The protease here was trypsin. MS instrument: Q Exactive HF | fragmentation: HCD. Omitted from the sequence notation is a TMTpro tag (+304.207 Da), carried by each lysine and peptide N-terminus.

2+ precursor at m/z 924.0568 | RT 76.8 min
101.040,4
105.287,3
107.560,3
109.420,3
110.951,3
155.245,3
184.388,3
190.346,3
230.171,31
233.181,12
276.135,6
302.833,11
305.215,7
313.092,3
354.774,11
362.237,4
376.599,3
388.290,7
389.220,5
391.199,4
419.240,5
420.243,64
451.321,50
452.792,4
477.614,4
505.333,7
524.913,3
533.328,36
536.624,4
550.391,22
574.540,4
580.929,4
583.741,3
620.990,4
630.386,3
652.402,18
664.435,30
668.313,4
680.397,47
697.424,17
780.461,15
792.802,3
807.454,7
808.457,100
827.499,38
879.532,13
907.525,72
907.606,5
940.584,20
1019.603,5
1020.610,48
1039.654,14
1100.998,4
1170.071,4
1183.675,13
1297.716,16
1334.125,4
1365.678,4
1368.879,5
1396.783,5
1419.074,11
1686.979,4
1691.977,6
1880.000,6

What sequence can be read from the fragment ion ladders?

The precursor is at m/z 924.0568, its charge is 2+, and its neutral mass is 1846.099 Da.

y ladder from the C-terminus, baseline water + proton = 19.018:
y1 451.321: +432.303 = K(+304.21)
y2 550.391: +99.070 = V
y3 664.435: +114.044 = N
y4 827.499: +163.064 = Y
y5 940.584: +113.085 = L/I
y6 1039.654: +99.070 = V
From the end of the y ladder to the whole peptide (MH+): 807.45 = a gap of unknown composition

Reading from the N-terminal end, the b series starts at a proton (1.007):
b1 420.243: +419.236 = D with the terminal +304.21
b2 533.328: +113.085 = L/I
b3 680.397: +147.069 = F
b4 808.457: +128.060 = Q
b5 907.525: +99.068 = V
b6 1020.610: +113.085 = L/I
b7 1183.675: +163.065 = Y
b8 1297.716: +114.041 = N
b9 1396.783: +99.067 = V
Taking water and the last b ion from MH+ leaves 432.31 = K(+304.21)

DLFQVIYNVK is the matched peptide, and its calculated mass is 1846.085 Da. The masses do not tell L from I, so that choice is not read from the ladders.

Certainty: confident
Labelled peaks:
276.135 → internal-FQ
305.215 → intact tag
389.220 → internal-LFQ
391.199 → internal-IYN
420.243 → b1
451.321 → y1
505.333 → a2
533.328 → b2
550.391 → y2
652.402 → a3
664.435 → y3
680.397 → b3
780.461 → a4
808.457 → b4
827.499 → y4
879.532 → a5
907.525 → b5
940.584 → y5
1020.610 → b6
1039.654 → y6
1183.675 → b7
1297.716 → b8
1396.783 → b9